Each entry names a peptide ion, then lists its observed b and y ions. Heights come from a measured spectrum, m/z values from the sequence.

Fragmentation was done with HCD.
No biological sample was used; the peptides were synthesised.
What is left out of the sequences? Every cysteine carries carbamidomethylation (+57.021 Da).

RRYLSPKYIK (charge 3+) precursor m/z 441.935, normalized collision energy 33
147.1128 / 29.00% (y(1)); 157.1084 / 2.00% (b(2)(2+));
238.6400 / 1.00% (b(3)(2+)); 260.1969 / 8.00% (y(2));
324.7076 / 4.00% (y(5)(2+)); 338.6981 / 7.00% (b(5)(2+));
387.2245 / 2.00% (b(6)(2+)); 423.2602 / 2.00% (y(3));
451.2720 / 100.00% (b(7)(2+)); 532.8036 / 47.00% (b(8)(2+));
589.3456 / 22.00% (b(9)(2+)); 648.4079 / 2.00% (y(5));
773.4417 / 3.00% (b(6)); 901.5366 / 3.00% (b(7));
1064.6000 / 1.00% (b(8))

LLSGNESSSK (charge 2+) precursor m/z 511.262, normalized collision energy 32
147.1128 / 1.00% (y(1)); 227.1754 / 17.00% (b(2));
234.1448 / 2.00% (y(2)); 314.2074 / 1.00% (b(3));
321.1768 / 5.00% (y(3)); 408.2089 / 9.00% (y(4));
537.2515 / 3.00% (y(5)); 651.2944 / 3.00% (y(6));
708.3159 / 12.00% (y(7)); 795.3479 / 100.00% (y(8));
908.4319 / 13.00% (y(9))

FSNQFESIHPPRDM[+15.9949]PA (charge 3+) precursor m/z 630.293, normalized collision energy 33
187.1077 / 11.00% (y(2)); 235.1077 / 20.00% (b(2));
334.1431 / 2.00% (y(3)); 349.1506 / 4.00% (b(3));
400.1920 / 15.00% (y(7)(2+)); 468.7214 / 15.00% (y(8)(2+));
477.2092 / 5.00% (b(4)); 525.2635 / 2.00% (y(9)(2+));
568.7795 / 11.00% (y(10)(2+)); 605.2712 / 2.00% (y(5));
633.3008 / 14.00% (y(11)(2+)); 702.3239 / 11.00% (y(6));
706.8350 / 23.00% (y(12)(2+)); 770.8643 / 7.00% (y(13)(2+));
778.3680 / 4.00% (b(13)(2+)); 799.3767 / 100.00% (y(7));
827.8857 / 13.00% (y(14)(2+)); 871.4017 / 15.00% (y(15)(2+));
936.4356 / 18.01% (y(8)); 953.4363 / 1.00% (b(8));
1049.5197 / 2.00% (y(9)); 1136.5518 / 3.00% (y(10));
1265.5942 / 2.00% (y(11)); 1412.6627 / 2.00% (y(12))